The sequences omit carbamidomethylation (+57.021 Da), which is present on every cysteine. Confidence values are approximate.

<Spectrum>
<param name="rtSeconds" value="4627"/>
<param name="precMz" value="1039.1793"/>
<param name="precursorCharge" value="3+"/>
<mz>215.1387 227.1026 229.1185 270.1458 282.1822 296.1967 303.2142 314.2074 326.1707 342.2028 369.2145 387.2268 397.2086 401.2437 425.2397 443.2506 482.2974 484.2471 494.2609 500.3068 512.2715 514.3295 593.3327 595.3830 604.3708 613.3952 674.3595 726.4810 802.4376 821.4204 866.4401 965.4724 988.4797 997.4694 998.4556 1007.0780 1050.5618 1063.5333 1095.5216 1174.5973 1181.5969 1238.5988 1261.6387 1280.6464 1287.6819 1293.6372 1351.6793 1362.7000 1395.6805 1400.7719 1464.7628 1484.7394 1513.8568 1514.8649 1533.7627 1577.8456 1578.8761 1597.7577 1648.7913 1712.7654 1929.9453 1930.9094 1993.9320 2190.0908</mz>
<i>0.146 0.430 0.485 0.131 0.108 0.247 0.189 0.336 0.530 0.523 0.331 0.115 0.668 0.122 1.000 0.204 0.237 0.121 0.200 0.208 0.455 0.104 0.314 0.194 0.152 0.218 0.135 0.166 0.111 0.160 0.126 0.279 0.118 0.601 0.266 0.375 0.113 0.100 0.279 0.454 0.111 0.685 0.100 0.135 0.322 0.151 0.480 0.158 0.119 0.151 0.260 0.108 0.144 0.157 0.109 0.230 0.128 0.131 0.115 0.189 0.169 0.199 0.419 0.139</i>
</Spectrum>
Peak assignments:
ion	m/z
y5	604.3708
y7 +M(ox)D	866.4401
y9 +AI	1050.5618
y11 +TE	1280.6464
y12 +D	1395.6805
y14 +SD	1597.7577
y15 +D	1712.7654
y18 +PAI	1993.9320
y18 2+	997.4694
y20 +PV	2190.0908
y20 2+	1095.5216
y24 2+	1293.6372
b2 +(ac)-SV	229.1185
b3 +I	342.2028
b4 +T	443.2506
y7-CH4SO	802.4376
y18-CH4SO	1929.9453
y18-CH4SO 2+	965.4724
y18-H2O 2+	988.4797
y20-CH4SO 2+	1063.5333
y24-CH4SO 2+	1261.6387
y28-H2O 2+	1484.7394
b4-H2O	425.2397
b5-H2O	512.2715
a3	314.2074
internal-PAI	282.1822
internal-PEV	326.1707
internal-PEVA	397.2086
internal-VITS	401.2437
internal-PAIDS	484.2471
internal-PEVAP	494.2609
internal-PEVAPV	593.3327
Putative IDs:
1) (ac)-SVITSPEVAPVPAIDSDDTEAIM(ox)DKVETK [90%]
Chemical formula: C133H219N31O52S | Theoretical neutral mass: 3114.5166 Da | Intensity explained: 54% | Bond coverage: 13 of 28
Likely co-fragmented peptide: VISSILLLGNM(ox)VFQQDRK, 2+, precursor 1039.08. Ions: y2 303.2142, b4 387.2268, b6 613.3952, y5 674.3595, b7 726.4810, y10 1238.5988, y11 1351.6793

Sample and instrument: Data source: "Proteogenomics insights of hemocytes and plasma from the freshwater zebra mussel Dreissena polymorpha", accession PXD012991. Sample origin: Dreissena polymorpha. Protease: trypsin. The instrument was Q Exactive.